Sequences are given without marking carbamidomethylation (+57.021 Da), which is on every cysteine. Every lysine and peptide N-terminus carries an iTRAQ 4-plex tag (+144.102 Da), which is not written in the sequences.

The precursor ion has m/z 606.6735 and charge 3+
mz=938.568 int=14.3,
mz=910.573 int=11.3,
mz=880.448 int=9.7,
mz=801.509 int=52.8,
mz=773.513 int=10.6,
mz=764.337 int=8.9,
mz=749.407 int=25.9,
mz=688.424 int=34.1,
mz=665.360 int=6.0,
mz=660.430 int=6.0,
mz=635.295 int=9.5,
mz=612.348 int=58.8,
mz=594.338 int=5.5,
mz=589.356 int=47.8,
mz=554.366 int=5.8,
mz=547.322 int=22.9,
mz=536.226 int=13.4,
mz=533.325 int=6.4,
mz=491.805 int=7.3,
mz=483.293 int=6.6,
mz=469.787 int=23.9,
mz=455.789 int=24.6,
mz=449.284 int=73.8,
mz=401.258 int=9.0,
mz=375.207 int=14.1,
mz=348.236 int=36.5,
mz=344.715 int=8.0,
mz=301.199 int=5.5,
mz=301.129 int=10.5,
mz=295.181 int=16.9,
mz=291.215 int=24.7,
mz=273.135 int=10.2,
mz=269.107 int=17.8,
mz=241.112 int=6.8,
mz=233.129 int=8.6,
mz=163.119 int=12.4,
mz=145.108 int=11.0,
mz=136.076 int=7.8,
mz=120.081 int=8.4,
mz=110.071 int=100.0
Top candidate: KGDVLHMHYTGK
Chance of being right: 0.99
Other candidates: none found
PTMs: only the fixed ones; Chemical formula: C73[13C]9H132N21[15N]3O20S; Calculated monoisotopic mass: 1816.9983 Da; Precursor error: +0.2 ppm; Share of listed intensity explained: 82%; Bond coverage: 9 of 11; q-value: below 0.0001; Observed mass: 1816.999 Da
Ion assignments: 110.071 -> imm H | 136.076 -> imm Y | 145.108 -> tag ion | 241.112 -> int(HM-CO) | 269.107 -> int(HM) | 273.135 -> int(HY-CO) | 291.215 -> y1 | 295.181 -> b3++ | 301.129 -> int(HY) | 344.715 -> b4++ | 348.236 -> y2 | 375.207 -> y5++ | 401.258 -> b5++ | 449.284 -> y3 | 469.787 -> b6++ | 589.356 -> b3 | 594.338 -> y4-H2O | 612.348 -> y4 | 660.430 -> a4 | 688.424 -> b4 | 749.407 -> y5 | 773.513 -> a5 | 801.509 -> b5 | 880.448 -> y6 | 910.573 -> a6 | 938.568 -> b6

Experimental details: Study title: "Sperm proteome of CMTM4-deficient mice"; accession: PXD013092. Species of origin: Mus musculus. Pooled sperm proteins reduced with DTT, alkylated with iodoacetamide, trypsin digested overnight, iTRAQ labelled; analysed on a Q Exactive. Sample details: material: sperm; itraq mix: Cmtm4 knockout and wild type. Protease used: trypsin. The measurements were made on Q Exactive.